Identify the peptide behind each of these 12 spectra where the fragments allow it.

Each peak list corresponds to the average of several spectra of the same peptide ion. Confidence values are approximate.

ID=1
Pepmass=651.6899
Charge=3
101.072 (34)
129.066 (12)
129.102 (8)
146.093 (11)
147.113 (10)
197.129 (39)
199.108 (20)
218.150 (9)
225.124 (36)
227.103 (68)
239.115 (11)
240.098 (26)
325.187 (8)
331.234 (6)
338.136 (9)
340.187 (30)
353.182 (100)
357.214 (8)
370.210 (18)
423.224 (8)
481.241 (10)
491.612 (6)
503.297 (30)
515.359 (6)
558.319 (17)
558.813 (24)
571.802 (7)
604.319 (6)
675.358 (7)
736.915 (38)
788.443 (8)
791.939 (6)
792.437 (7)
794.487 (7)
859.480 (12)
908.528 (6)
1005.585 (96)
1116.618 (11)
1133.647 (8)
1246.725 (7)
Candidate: Q[-17.0265]LQQPEIQPNAAHLALAK, 0.99
Chemical formula: C87H141N25O26; Cleavages seen: 12 of 17; Stretches of unproven order: Q1-L2, P5-E6, A11-H13, L14-A15
Labelled peaks: {"101.07": "imm Q", "129.10": "y1-H2O", "147.11": "y1", "197.13": "a2", "199.11": "int(PE-CO)", "218.15": "y2", "225.12": "b2", "227.10": "int(PE)", "325.19": "a3", "331.23": "y3", "340.19": "int(PEI)", "353.18": "b3", "370.21": "int(LQQ)", "481.24": "b4", "503.30": "y10²⁺", "515.36": "y5", "558.81": "y11-NH3²⁺", "604.32": "int(PNAAHL)", "736.92": "y14²⁺", "791.94": "y15-H2O²⁺", "792.44": "y15-NH3²⁺", "794.49": "y8", "908.53": "y9", "1005.59": "y10", "1116.62": "y11-NH3", "1133.65": "y11", "1246.73": "y12"}

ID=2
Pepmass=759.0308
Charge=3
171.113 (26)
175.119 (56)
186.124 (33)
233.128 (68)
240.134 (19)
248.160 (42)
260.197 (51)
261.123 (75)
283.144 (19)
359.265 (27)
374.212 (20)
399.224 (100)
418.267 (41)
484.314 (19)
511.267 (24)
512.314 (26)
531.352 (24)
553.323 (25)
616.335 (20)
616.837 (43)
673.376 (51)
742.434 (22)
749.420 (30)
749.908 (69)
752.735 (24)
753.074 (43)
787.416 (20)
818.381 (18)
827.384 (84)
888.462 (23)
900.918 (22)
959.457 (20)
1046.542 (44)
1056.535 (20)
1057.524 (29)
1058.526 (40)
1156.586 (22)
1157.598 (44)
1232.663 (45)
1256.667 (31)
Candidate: PYITFPEGSEEHTYLHAQR, 0.90
Chemical formula: C103H147N27O32; Cleavages seen: 8 of 18; Stretches of unproven order: P1-Y2, P6-H12, Y14-L15, H16-Q18
Labelled peaks: {"175.12": "y1", "233.13": "a2", "261.12": "b2", "374.21": "b3", "511.27": "y4", "787.42": "y6", "818.38": "y14-H2O²⁺", "827.38": "y14²⁺", "888.46": "y7", "900.92": "y15²⁺"}

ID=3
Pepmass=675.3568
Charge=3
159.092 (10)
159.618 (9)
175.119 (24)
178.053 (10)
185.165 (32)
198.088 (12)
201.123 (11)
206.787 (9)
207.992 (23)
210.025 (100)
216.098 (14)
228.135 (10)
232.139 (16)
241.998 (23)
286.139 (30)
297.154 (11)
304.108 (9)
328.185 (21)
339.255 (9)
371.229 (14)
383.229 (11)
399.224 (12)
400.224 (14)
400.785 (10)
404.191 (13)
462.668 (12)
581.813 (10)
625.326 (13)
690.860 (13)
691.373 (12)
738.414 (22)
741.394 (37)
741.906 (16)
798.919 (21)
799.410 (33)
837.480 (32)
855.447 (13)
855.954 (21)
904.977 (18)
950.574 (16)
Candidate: QSVIDTAFAVANIAEYRR, 0.90
Chemical formula: C89H142N26O28; Cleavages seen: 7 of 17; Stretches of unproven order: Q1-S2, A7-F8, A9-R17
Labelled peaks: {"175.12": "y1", "198.09": "b2-H2O", "216.10": "b2", "297.15": "b3-H2O", "328.19": "int(VID)", "581.81": "y10²⁺", "690.86": "y12²⁺", "691.37": "y12²⁺ iso1", "741.39": "y13²⁺", "741.91": "y13²⁺ iso1", "798.92": "y14²⁺", "799.41": "y14²⁺ iso1", "855.45": "y15²⁺", "855.95": "y15²⁺ iso1", "904.98": "y16²⁺"}

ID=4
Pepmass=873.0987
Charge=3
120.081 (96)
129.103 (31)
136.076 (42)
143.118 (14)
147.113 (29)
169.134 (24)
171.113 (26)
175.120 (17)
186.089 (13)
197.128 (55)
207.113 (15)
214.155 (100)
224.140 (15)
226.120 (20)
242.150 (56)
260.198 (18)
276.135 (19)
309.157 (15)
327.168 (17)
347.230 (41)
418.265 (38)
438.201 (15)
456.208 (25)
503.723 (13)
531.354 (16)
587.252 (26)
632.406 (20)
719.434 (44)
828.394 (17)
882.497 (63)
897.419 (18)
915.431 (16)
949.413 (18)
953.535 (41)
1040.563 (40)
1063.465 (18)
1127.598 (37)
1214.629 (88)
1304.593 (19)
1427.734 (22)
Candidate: QLPGATEMSFQGGVSSSAYSTLASLK, 0.99
Chemical formula: C113H181N29O40S; Cleavages seen: 17 of 25; Stretches of unproven order: Q1-L2, P3-M8, F10-Q11
Labelled peaks: {"120.08": "imm F", "129.10": "y1-H2O", "136.08": "imm Y", "147.11": "y1", "186.09": "int(QG)", "214.16": "a2", "224.14": "b2-H2O", "226.12": "int(PGA)", "242.15": "b2", "260.20": "y2", "276.14": "int(FQ)", "327.17": "int(PGAT)", "347.23": "y3", "418.27": "y4", "456.21": "int(PGATE)", "531.35": "y5", "587.25": "int(PGATEM)", "632.41": "y6", "719.43": "y7", "828.39": "b8", "882.50": "y8", "897.42": "b9-H2O", "915.43": "b9", "953.54": "y9", "1040.56": "y10", "1127.60": "y11", "1214.63": "y12", "1304.59": "b13", "1427.73": "y15"}

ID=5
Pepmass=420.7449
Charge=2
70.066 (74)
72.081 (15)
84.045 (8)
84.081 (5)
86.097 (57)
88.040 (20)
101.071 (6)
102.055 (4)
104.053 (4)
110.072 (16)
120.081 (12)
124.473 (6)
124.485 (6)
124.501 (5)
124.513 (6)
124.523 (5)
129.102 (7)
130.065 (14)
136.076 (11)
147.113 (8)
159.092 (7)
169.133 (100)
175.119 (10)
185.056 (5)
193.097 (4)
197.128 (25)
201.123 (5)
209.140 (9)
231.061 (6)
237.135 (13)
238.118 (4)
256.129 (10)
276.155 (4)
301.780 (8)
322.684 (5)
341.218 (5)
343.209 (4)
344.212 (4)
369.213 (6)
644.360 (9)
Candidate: PVPSALEK, 0.90
Chemical formula: C38H65N9O12; Cleavages seen: 3 of 7; Stretches of unproven order: P1-V2, P3-L6
Labelled peaks: {"70.07": "imm P", "72.08": "imm V", "84.05": "imm E-H2O", "84.08": "imm K-NH3", "86.10": "imm L/I", "102.06": "imm E", "129.10": "y1-H2O", "147.11": "y1", "169.13": "a2", "197.13": "b2", "238.12": "int(PSA-H2O)", "256.13": "int(PSA)", "276.16": "y2", "322.68": "y6²⁺", "369.21": "int(PSAL)", "644.36": "y6"}

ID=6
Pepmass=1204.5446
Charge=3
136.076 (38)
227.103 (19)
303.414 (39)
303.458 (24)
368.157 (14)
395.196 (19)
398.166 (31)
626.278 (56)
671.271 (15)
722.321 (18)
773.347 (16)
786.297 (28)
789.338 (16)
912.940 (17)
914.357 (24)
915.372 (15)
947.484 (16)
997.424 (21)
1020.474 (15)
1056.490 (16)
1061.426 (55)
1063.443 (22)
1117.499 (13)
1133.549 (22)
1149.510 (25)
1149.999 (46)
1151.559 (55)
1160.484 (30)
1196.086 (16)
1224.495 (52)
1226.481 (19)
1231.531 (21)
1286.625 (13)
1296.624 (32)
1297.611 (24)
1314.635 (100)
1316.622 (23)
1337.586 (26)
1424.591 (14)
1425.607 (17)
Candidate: Q[-17.0265]QQKPEGSATLYPEGNIDFTSLYFQDEM[+15.9949]TM[+15.9949]K, 0.90
Chemical formula: C158H235N37O56S2; Cleavages seen: 12 of 30; Stretches of unproven order: Q1-Q3, K4-L11, P13-I17, D18-T20, E27-M28, T29-K31
Labelled peaks: {"136.08": "imm Y", "227.10": "int(PE)", "368.16": "b3", "395.20": "y3", "398.17": "int(PEGN)", "626.28": "int(PEGNID)", "671.27": "y5", "786.30": "y6", "912.94": "b17²⁺", "914.36": "y7", "915.37": "y7 iso1", "997.42": "y8-CH4SO", "1020.47": "b10-H2O", "1061.43": "y8", "1117.50": "y19-CH4SO²⁺", "1133.55": "b11-H2O", "1149.51": "y19²⁺", "1150.00": "y19²⁺ iso1", "1151.56": "b11", "1160.48": "y9-CH4SO", "1224.50": "y9", "1286.63": "a12", "1296.62": "b12-H2O", "1297.61": "b12-NH3", "1314.64": "b12", "1337.59": "y10", "1424.59": "y11", "1425.61": "y11 iso1"}

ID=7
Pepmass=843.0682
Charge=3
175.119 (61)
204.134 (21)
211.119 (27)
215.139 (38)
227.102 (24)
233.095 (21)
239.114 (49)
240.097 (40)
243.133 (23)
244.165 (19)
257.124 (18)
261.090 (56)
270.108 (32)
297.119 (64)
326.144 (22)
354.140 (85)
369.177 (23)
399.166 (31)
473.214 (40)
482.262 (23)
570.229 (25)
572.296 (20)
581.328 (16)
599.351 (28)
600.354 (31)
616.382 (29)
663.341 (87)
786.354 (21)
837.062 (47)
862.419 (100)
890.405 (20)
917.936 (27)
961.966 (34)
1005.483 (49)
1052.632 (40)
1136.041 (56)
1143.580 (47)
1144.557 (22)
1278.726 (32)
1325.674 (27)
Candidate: QQGGFSAQPWDWAFYAEQVRR, 0.90
Chemical formula: C116H159N33O32; Cleavages seen: 6 of 20; Stretches of unproven order: G3-F5, A7-Q8, P9-D11, W12-R20
Labelled peaks: {"175.12": "y1", "239.11": "b2-H2O", "240.10": "b2-NH3", "257.12": "b2", "297.12": "b3-NH3", "354.14": "b4-NH3", "399.17": "int(PWD)", "663.34": "y10²⁺", "786.35": "b8-H2O", "837.06": "prec-H2O³⁺", "862.42": "y13²⁺", "917.94": "y14-NH3²⁺", "961.97": "y15²⁺", "1005.48": "y16²⁺", "1136.04": "y19²⁺", "1325.67": "y10"}

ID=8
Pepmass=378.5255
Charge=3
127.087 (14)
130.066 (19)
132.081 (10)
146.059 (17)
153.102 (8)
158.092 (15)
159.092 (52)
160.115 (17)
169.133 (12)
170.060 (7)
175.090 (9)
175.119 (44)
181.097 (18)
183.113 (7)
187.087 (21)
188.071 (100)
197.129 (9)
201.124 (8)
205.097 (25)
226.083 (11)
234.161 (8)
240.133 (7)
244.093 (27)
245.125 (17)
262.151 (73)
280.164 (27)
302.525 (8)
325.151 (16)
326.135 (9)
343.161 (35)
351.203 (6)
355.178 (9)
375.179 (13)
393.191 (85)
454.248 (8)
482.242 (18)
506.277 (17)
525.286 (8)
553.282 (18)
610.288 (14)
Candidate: QDVLGDLMSR, 0.99
Chemical formula: C46H80N14O17S; Cleavages seen: 6 of 9; Stretches of unproven order: Q1-D2, L4-D6
Labelled peaks: {"158.09": "y1-NH3", "175.12": "y1", "226.08": "b2-H2O", "244.09": "b2", "245.13": "y2-NH3", "262.15": "y2", "325.15": "b3-H2O", "326.14": "b3-NH3", "343.16": "b3", "375.18": "y3-H2O", "393.19": "y3", "506.28": "y4", "610.29": "b6-H2O"}

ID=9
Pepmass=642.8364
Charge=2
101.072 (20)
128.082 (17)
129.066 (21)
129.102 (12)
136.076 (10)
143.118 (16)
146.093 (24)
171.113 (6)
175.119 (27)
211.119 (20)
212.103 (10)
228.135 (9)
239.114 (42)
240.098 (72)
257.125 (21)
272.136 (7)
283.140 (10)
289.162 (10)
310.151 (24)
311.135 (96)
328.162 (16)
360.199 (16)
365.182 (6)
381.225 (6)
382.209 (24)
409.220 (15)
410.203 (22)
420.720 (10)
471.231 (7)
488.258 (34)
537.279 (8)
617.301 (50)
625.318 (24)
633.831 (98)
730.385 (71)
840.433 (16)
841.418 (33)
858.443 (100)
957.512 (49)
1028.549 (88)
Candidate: QQAVQLEQANR, 0.99
Chemical formula: C52H89N19O19; Cleavages seen: 9 of 10; Stretches of unproven order: none
Labelled peaks: {"101.07": "a1", "143.12": "int(AV-CO)", "171.11": "int(AV)", "175.12": "y1", "228.14": "int(VQ)", "239.11": "b2-H2O", "240.10": "b2-NH3", "257.13": "b2", "272.14": "y2-NH3", "289.16": "y2", "310.15": "b3-H2O", "311.14": "b3-NH3", "328.16": "b3", "360.20": "y3", "409.22": "b4-H2O", "410.20": "b4-NH3", "420.72": "y7-H2O²⁺", "471.23": "y4-NH3", "488.26": "y4", "537.28": "b5-H2O", "617.30": "y5", "633.83": "prec-H2O²⁺", "730.39": "y6", "840.43": "y7-H2O", "841.42": "y7-NH3", "858.44": "y7", "957.51": "y8", "1028.55": "y9"}

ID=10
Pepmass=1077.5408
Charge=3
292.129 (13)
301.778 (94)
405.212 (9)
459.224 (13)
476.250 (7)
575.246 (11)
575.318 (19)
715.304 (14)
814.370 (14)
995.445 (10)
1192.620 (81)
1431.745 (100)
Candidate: QYIAVMPGEYQGTVYVPAAPGGITLYGTGEK, 0.60
Labelled peaks: {"292.13": "b2", "405.21": "b3", "459.22": "b4-NH3", "476.25": "b4", "575.25": "int(PGEYQ)", "575.32": "b5", "1192.62": "y12", "1431.75": "y15"}

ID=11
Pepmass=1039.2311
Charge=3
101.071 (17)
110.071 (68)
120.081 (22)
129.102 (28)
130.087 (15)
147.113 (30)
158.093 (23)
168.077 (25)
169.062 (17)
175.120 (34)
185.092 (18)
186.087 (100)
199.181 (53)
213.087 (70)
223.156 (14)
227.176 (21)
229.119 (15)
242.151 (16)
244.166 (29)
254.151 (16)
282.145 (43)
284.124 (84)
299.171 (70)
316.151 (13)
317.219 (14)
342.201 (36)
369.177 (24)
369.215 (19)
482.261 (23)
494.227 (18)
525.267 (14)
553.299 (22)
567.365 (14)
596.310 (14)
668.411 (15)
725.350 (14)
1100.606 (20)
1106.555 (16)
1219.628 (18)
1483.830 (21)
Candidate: QGLPDAIQAEVFLHLTESLAQSVTHIAVK, 0.90
Chemical formula: C140H227N37O43; Cleavages seen: 7 of 28; Stretches of unproven order: Q1-G2, P4-L15, T16-V23, H25-I26, A27-V28
Labelled peaks: {"101.07": "a1", "110.07": "imm H", "120.08": "imm F", "129.10": "y1-H2O", "130.09": "y1-NH3", "147.11": "y1", "158.09": "a2", "168.08": "b2-H2O", "169.06": "b2-NH3", "185.09": "int(PD-CO)", "186.09": "b2", "213.09": "int(PD)", "229.12": "int(EV)", "242.15": "int(IQ)", "282.15": "b3-NH3", "284.12": "int(PDA)", "299.17": "b3", "317.22": "y3", "494.23": "b5-NH3", "525.27": "int(PDAIQ)", "567.37": "y5", "596.31": "int(PDAIQA)", "668.41": "y6", "1483.83": "y14"}

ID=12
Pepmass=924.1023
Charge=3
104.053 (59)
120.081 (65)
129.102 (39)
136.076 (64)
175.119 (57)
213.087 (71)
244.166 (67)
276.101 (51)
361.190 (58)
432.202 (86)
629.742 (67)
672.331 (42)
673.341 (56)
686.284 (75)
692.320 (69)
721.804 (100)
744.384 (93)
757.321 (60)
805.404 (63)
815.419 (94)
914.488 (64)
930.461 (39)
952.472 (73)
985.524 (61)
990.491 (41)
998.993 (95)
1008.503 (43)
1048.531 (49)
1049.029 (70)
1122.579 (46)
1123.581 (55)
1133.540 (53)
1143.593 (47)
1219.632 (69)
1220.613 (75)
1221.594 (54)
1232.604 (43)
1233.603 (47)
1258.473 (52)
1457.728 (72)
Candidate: Q[-17.0265]YHEAN[+0.9840]NMTDALAALSAAVAAQLPC[+57.0215]R, 0.45; else Q[-17.0265]YHEANN[+0.9840]MTDALAALSAAVAAQLPC[+57.0215]R, 0.45
Too few site-determining ions to place the modification firmly.
Labelled peaks, taking the likeliest candidate: {"104.05": "imm M", "136.08": "imm Y", "175.12": "y1", "432.20": "y3", "673.34": "y5", "744.38": "y6", "815.42": "y7", "914.49": "y8", "985.52": "y9", "1143.59": "y11"}

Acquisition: Sample species: Escherichia coli. Fragmentation method: HCD.